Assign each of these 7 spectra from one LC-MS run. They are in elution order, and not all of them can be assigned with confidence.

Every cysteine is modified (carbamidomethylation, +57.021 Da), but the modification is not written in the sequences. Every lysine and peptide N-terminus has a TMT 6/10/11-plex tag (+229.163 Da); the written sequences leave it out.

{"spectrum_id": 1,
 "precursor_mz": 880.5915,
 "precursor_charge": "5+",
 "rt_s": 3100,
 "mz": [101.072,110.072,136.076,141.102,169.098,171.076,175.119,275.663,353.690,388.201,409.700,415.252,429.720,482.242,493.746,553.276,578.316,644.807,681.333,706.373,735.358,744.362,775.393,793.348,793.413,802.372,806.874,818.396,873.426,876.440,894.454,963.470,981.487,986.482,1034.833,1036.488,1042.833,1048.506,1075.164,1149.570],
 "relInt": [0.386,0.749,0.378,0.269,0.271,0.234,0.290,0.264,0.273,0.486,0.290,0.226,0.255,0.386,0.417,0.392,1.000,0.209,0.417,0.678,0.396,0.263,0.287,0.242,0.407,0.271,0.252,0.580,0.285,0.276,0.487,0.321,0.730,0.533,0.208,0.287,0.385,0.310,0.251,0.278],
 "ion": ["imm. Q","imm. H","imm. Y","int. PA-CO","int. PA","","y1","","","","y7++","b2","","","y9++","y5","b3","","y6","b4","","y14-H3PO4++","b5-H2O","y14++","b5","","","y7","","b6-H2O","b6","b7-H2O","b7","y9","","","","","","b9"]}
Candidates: {"QGYQSTSPALS(ph)PT(ph)HQNSHYRPSPPHTS(ph)PAHQGASYR": "40%", "QGYQSTSPALS(ph)PTHQNSHYRPS(ph)PPHT(ph)SPAHQGASYR": "25%", "QGYQSTSPALSPT(ph)HQNSHYRPS(ph)PPHT(ph)SPAHQGASYR": "5%"}
Measured neutral mass: 4397.921 Da

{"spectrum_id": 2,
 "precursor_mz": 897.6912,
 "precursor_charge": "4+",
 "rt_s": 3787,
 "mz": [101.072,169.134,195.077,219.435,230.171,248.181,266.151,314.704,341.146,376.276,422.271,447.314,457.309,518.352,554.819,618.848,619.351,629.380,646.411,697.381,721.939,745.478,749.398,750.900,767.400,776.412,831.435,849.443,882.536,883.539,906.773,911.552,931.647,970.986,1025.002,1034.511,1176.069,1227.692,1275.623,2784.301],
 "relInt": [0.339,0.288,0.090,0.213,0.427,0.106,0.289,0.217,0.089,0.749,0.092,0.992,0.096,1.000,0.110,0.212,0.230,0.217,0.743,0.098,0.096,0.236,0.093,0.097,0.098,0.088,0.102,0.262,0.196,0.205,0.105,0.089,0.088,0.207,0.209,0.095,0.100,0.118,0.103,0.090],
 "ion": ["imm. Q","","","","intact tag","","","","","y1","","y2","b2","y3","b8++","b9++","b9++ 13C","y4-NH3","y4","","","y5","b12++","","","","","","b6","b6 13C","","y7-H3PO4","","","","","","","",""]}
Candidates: {"ARPSQLPEQSSSAQQN(deam)GS(ph)VSDIS(ph)PVQAAK selected as M+1": "40%", "ARPSQLPEQSSSAQ(deam)QNGS(ph)VSDIS(ph)PVQAAK selected as M+1": "20%", "ARPSQLPEQSSSAQQNGSVS(ph)DIS(ph)PVQAAK selected as M+2": "10%", "ARPSQLPEQSSSAQQNGS(ph)VSDIS(ph)PVQAAK selected as M+2": "10%"}
Protein: Kinesin-like protein KIF2A (Kif2a, P28740)
Taxon: Mus musculus
Measured neutral mass: 3586.736 Da (M+1 peak)

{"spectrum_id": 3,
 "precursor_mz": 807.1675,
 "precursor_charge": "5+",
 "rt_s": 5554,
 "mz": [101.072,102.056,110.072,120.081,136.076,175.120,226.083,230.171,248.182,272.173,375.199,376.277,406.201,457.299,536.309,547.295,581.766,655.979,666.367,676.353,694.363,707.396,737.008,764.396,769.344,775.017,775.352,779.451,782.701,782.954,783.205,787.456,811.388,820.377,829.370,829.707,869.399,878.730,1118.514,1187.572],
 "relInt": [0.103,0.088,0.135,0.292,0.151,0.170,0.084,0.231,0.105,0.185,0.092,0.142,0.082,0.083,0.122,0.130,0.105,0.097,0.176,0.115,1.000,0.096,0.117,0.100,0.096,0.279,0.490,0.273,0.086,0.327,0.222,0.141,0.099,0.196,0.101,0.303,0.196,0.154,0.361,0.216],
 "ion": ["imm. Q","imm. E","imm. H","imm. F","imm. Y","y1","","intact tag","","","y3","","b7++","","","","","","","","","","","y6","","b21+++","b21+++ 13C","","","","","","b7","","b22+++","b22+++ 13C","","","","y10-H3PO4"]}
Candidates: {"SHGGAGDNGGGDDSKHGAGDDYFIPS(ph)QEFLEAER selected as M+1": "35%", "SHGGAGDN(deam)GGGDDSKHGAGDDYFIPS(ph)QEFLEAER": "20%"}
Measured neutral mass: 4030.801 Da (M+1 peak)

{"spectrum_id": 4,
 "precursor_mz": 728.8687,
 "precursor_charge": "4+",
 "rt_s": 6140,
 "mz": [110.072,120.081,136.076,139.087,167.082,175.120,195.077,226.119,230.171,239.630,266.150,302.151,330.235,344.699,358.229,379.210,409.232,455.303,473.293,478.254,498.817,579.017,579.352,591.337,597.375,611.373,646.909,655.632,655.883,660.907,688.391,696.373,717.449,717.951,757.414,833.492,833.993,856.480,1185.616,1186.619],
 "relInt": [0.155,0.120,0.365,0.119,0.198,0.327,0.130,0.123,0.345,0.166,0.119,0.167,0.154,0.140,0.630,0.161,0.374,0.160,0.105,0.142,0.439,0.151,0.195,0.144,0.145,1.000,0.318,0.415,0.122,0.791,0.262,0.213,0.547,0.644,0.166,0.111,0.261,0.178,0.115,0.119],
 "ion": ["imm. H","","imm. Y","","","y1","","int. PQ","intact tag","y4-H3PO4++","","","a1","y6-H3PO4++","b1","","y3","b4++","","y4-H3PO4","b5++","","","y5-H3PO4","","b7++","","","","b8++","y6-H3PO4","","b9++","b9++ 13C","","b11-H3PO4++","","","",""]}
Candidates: {"QPPKSPQVLYS(ph)PVS(ph)PLS(ph)PHR": "80%", "QPPKSPQVLY(ph)SPVS(ph)PLS(ph)PHR": "15%"}
Protein: Protein bassoon (Bsn, O88737)
Taxon: Mus musculus
Measured neutral mass: 2911.446 Da

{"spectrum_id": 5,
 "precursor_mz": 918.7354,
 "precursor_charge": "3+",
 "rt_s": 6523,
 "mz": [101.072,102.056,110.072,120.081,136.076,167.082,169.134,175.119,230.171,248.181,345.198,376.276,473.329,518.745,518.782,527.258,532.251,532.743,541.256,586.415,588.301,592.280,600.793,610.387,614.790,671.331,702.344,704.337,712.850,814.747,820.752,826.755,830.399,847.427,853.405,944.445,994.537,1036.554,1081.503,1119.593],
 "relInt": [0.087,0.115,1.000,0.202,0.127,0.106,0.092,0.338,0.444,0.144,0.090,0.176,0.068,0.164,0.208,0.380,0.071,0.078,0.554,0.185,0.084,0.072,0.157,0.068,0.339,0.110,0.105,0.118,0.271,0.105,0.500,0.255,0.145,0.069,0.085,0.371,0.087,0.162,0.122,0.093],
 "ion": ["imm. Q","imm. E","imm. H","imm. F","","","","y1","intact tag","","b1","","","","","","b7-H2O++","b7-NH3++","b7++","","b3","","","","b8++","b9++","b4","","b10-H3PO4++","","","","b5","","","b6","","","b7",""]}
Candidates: {"DGWNQNHFIT(ph)PVS(ph)T(ph)LERDR": "95%"}
Chemical formula: C107[13C]4H172N32[15N]O43P3
Calculated monoisotopic mass: 2753.1604 Da
Protein: Plakophilin-4 (Pkp4, Q68FH0)
Taxon: Mus musculus
Measured neutral mass: 2753.184 Da

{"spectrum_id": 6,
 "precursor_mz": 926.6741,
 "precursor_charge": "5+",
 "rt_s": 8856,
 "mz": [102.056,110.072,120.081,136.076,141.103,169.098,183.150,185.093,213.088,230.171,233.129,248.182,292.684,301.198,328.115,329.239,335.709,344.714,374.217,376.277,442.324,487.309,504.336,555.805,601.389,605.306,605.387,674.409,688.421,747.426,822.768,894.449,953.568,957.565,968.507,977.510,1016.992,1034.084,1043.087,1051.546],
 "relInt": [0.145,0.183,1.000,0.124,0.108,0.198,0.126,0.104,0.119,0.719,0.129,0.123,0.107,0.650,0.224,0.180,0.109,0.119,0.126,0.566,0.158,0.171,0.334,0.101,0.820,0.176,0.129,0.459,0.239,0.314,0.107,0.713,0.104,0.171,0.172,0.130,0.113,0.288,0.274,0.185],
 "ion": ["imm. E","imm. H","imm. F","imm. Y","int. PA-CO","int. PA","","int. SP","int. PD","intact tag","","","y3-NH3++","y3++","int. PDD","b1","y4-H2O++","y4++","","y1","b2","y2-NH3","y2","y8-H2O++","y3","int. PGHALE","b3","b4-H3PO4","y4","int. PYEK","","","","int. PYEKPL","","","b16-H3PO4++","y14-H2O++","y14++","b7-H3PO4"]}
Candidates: {"VLYS(ph)PIS(ph)PLS(ph)PGHALEPAFVPYEKPLPDDISPQK": "85%"}
Chemical formula: C198[13C]12H328N42[15N]3O65P3
Calculated monoisotopic mass: 4628.3270 Da
Protein: Protein piccolo (Pclo, Q9QYX7)
Taxon: Mus musculus
Measured neutral mass: 4628.334 Da

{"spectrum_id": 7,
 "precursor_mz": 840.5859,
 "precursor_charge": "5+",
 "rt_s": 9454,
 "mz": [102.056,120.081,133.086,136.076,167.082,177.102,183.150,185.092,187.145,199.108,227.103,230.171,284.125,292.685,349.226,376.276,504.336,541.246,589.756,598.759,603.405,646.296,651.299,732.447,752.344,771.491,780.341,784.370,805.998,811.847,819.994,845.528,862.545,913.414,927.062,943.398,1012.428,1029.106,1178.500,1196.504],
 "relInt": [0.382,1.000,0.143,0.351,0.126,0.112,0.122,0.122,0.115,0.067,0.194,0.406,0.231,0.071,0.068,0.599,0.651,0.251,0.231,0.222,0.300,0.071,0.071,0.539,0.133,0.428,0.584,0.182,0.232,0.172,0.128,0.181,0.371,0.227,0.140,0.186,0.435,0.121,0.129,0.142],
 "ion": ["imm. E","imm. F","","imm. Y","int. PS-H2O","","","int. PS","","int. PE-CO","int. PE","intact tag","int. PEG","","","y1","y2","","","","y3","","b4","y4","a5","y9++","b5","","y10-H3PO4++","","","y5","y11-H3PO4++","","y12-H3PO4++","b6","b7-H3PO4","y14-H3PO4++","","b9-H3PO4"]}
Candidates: {"SSCSEYS(ph)PSIES(ph)DPEGFEIS(ph)PEKIIEVQK": "90%"}
Chemical formula: C165[13C]12H282N36[15N]3O69P3S
Calculated monoisotopic mass: 4197.9004 Da
Protein: Protein piccolo (Pclo, Q9QYX7)
Taxon: Mus musculus
Measured neutral mass: 4197.893 Da

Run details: The sample was taken from Mus musculus. The sample: method: TMT labelled, phosphopeptide enrichment, LC-MS/MS. Proteolysis was carried out with trypsin. Ions fragmented via HCD.